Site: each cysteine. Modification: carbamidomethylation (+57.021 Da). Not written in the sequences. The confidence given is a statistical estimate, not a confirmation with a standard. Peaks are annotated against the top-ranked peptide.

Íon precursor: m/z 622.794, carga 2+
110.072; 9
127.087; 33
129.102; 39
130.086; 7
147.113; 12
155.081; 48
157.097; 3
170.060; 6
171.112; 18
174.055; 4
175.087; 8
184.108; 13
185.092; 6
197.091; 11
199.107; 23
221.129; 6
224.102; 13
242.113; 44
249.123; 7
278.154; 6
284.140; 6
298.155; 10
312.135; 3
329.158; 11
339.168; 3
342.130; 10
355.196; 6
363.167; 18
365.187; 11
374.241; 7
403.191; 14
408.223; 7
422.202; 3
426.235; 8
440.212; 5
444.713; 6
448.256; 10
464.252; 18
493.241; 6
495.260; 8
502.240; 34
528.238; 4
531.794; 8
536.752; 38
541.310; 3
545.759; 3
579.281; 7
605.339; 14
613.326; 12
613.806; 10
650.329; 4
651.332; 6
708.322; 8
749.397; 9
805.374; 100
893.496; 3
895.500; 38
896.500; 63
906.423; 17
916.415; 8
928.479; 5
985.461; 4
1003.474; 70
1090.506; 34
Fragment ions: 147.113 [y1], 278.154 [y2], 365.187 [y3], 464.252 [y4], 579.281 [y5], 708.322 [y6], 805.374 [y7], 403.191 [y7²⁺], 906.423 [y8], 1003.474 [y9], 502.240 [y9²⁺], 1090.506 [y10], 545.759 [y10²⁺], 155.081 [b2], 242.113 [b3], 339.168 [b4], 440.212 [b5], 129.102 [y1-H2O], 130.086 [y1-NH3], 444.713 [y8-H2O²⁺], 985.461 [y9-H2O], 493.241 [y9-H2O²⁺], 536.752 [y10-H2O²⁺], 224.102 [b3-H2O], 422.202 [b5-H2O], 127.087 [a2], 157.097 [internal-PS-CO], 171.112 [internal-PT-CO], 185.092 [internal-PS], 199.107 [internal-PT], 342.130 [internal-PED]
Candidate peptides:
#1 GPSPTPEDVSMK | very high
Backbone bonds with an ion: 10 of 11; Species: Homo sapiens; Observed mass: 1243.573 Da

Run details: The sample originates from Homo sapiens. Proteins were cut into peptides with trypsin. Fragmentation used: HCD.